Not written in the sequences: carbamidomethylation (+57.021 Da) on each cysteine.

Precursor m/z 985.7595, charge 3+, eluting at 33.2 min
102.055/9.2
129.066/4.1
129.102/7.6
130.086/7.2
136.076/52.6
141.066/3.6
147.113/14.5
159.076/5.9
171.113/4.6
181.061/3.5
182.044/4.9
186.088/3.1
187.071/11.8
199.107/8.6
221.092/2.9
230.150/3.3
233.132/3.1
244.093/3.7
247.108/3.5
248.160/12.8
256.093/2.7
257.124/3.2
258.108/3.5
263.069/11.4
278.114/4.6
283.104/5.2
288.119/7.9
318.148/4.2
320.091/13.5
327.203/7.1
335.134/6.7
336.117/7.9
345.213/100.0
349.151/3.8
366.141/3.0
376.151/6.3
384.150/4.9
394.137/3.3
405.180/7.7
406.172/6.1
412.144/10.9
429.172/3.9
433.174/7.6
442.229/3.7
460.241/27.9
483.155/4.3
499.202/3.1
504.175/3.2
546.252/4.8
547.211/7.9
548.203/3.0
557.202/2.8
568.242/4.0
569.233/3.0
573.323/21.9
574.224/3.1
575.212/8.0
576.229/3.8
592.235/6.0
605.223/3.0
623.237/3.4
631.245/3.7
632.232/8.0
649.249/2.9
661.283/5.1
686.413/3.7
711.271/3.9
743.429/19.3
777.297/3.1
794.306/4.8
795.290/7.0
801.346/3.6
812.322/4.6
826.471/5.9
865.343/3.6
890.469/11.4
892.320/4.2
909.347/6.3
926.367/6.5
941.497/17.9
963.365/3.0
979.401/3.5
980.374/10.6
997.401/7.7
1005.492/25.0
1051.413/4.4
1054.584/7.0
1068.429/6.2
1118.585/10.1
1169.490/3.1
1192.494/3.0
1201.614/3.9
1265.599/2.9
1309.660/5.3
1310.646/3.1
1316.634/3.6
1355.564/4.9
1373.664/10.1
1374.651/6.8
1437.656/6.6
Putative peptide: AGEGNYGYNAATGEYGDM(+15.99)IDM(+15.99)GILDPTK
Match confidence: 99%
Alternatives: -
Modifications: oxidation on M18 and oxidation on M21
Elemental formula: C125H187N31O48S2
Monoisotopic mass: 2954.2586 Da
Precursor error: -0.7 ppm
Explained intensity: 83%
Bond coverage: 23 of 27
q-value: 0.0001
Protein match: Chaperonin GroEL (groL, A0ABD4KMS5)
Residues: 471-498
Species: Vibrio anguillarum
Peaks accounted for:
E immonium	102.055
b2	129.066
y1-H2O	129.102
y1-NH3	130.086
Y immonium	136.076
int. TG-H2O	141.066
y1	147.113
int. TG	159.076
int. GI	171.113
int. NA	186.088
int. GE	187.071
int. PT	199.107
int. YG	221.092
y2-H2O	230.150
int. GEG	244.093
y2	248.160
int. NAA	257.124
b3	258.108
int. DM(+15.99)	263.069
int. NY	278.114
int. TGE	288.119
int. M(+15.99)GI	318.148
int. GDM(+15.99)	320.091
y3-H2O	327.203
int. GNY	335.134
int. YGD	336.117
y3	345.213
int. YNA	349.151
int. DM(+15.99)I	376.151
int. GYNA	406.172
b5-NH3	412.144
b5	429.172
int. GDM(+15.99)I	433.174
y4-H2O	442.229
y4	460.241
int. YGDM(+15.99)	483.155
y5	573.323
b6-H2O	574.224
b6-NH3	575.212
b6	592.235
b7-H2O	631.245
b7-NH3	632.232
b7	649.249
y6	686.413
y7	743.429
b8-H2O	794.306
b8-NH3	795.290
b8	812.322
y8-CH4SO	826.471
y8	890.469
b9-NH3	909.347
b9	926.367
y9-CH4SO	941.497
b10-H2O	979.401
b10-NH3	980.374
b10	997.401
y9	1005.492
b11-NH3	1051.413
b11	1068.429
y10	1118.585
b12	1169.490
y11-CH4SO	1201.614
y11	1265.599
y12-CH4SO	1316.634
b14	1355.564
y13-CH4SO	1373.664
y13	1437.656

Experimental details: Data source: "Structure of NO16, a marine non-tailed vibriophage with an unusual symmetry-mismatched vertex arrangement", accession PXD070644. Species in the dataset: Vibrio anguillarum and Elsinorevirus NO16. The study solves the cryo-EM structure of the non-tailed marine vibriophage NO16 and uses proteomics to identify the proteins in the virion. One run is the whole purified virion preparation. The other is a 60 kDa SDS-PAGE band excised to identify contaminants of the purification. Enzymatic digestion was performed using trypsin. Fragment spectra were generated by HCD and measured on Orbitrap Exploris 240.